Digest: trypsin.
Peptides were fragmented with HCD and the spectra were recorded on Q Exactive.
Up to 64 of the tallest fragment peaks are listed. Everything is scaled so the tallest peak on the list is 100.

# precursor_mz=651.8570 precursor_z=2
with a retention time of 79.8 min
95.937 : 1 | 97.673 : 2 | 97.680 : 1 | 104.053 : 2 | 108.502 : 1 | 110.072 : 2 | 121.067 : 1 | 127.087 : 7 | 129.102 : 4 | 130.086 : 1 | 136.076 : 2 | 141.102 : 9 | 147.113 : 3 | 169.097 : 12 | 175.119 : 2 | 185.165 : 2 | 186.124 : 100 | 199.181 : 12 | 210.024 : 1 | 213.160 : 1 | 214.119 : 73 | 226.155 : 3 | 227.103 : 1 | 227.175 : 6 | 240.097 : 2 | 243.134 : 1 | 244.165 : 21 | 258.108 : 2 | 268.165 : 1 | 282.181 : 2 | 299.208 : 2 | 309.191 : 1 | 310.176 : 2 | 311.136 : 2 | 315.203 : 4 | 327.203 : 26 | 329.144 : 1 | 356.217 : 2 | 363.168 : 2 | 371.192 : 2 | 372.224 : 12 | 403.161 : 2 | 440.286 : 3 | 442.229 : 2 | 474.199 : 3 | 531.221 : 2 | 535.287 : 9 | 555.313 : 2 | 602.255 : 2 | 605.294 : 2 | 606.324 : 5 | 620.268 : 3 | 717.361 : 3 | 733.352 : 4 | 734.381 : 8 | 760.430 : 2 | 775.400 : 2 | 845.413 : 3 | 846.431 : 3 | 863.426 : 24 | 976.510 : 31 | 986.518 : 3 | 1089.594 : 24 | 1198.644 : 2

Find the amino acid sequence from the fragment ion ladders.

With a charge of 2+, the precursor at m/z 651.8570 amounts to 1301.699 Da as a neutral molecule.

With water plus a proton (19.018) as the starting point, the y ladder from the C-terminus reads:
y1 147.113: +128.095 = K
y2 244.165: +97.052 = P
y3 315.203: +71.038 = A
y4 372.224: +57.021 = G
y5 535.287: +163.063 = Y
y6 606.324: +71.037 = A
y7 734.381: +128.057 = Q
y8 863.426: +129.045 = E
y9 976.510: +113.084 = L/I
y10 1089.594: +113.084 = L/I
The gap from the last y ion to the whole peptide (MH+) is 213.11, which corresponds to maybe G + R, or N + V; order not shown

b ions read from the N-terminal end; the starting point is a proton (1.007):
b2 214.119: +213.112 = maybe G + R, or N + V; order not shown
b3 327.203: +113.084 = L/I
b4 440.286: +113.083 = L/I

The steps fix <gap 213.112>LLEQAYGAPK, where a mass stands for residues that they leave open. Leu and Ile weigh the same, so both are written L.

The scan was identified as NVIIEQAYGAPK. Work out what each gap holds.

NV weighs 213.111, for the gap of 213.112.
Total: 1301.698 Da calculated, 1301.699 Da from the precursor.

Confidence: 0.99
Matched peaks: 186.124 a2, 214.119 b2, 976.510 y9, 327.203 b3, 1089.594 y10, 863.426 y8, 244.165 y2, 169.097 int AP, 199.181 int II-CO, 372.224 y4, 141.102 int AP-CO, 535.287 y5, 734.381 y7, 227.175 int II, 606.324 y6, 129.102 y1-H2O, 315.203 y3, 226.155 y2-H2O, 147.113 y1, 717.361 y7-NH3, 845.413 y8-H2O, 440.286 b4, 136.076 Imm-Y, 258.108 int EQ, 363.168 int QAY, 185.165 int VI-CO, 240.097 int EQ-H2O, 311.136 int EQA-H2O, 299.208 a3, 442.229 int IEQA, 371.192 int IEQ, 310.176 b3-NH3, 356.217 int IIE, 329.144 int EQA, 309.191 b3-H2O, 130.086 y1-NH3, 213.160 int VI, 243.134 int IE